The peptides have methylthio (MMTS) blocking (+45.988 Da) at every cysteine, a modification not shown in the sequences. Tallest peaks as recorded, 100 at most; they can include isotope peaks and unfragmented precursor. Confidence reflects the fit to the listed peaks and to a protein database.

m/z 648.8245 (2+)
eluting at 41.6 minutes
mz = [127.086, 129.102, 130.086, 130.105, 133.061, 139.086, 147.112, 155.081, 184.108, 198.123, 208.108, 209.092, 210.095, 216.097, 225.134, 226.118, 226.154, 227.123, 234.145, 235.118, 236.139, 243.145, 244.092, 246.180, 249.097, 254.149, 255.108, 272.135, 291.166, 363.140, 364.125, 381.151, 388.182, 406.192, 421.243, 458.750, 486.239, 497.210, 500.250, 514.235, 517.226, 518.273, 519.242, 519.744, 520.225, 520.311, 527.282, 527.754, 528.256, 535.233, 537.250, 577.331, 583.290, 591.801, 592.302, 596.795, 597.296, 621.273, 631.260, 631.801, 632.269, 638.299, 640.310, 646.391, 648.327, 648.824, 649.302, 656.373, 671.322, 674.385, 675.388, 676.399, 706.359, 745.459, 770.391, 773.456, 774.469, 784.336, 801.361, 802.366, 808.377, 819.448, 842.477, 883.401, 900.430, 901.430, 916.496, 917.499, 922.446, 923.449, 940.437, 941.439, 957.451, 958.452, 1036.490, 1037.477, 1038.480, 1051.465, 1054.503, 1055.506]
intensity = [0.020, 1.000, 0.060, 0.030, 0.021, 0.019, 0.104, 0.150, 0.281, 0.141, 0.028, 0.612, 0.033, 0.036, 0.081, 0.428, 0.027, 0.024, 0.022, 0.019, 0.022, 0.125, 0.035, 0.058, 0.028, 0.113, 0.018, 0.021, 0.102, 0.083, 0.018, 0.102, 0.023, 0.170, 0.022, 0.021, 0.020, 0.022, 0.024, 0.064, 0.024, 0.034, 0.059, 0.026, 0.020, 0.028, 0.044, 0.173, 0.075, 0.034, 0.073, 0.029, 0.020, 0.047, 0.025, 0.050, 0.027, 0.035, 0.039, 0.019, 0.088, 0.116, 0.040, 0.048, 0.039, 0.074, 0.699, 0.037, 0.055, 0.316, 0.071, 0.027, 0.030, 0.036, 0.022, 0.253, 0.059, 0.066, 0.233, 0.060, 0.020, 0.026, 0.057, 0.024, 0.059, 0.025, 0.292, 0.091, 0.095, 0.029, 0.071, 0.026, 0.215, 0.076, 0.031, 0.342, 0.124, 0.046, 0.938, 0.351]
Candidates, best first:
1) NEHPLTTEEVK - good
Mods: none; Matched intensity: 22%; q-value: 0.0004; Protein match: Putative rRNA methyltransferase (AXG93_1774s1070, A0A176W1Q6); Precursor neutral mass: 1295.634 Da; Cleavage: one end was not made by the enzyme; Order taken from the database: T6-E9
Marked peaks:
mz,ion
129.10,y1-H2O
916.50,y8
147.11,y1
381.15,b3
917.50,y8 13C
363.14,b3-H2O
648.82,prec^2
130.09,y1-NH3
246.18,y2
591.80,y10^2
1051.47,b9
527.28,y9^2
640.31,prec-NH3^2
216.10,a2
244.09,b2
518.27,y9-H2O^2
130.11,y1-H2O 13C
706.36,y6
819.45,y7
592.30,y10^2 13C
517.23,b9-H2O^2
458.75,y8^2
583.29,y10-NH3^2
364.13,b3-NH3

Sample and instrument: Species: Marchantia polymorpha. Protease: trypsin. Peptides were fragmented with HCD and the spectra were recorded on Orbitrap Exploris 480.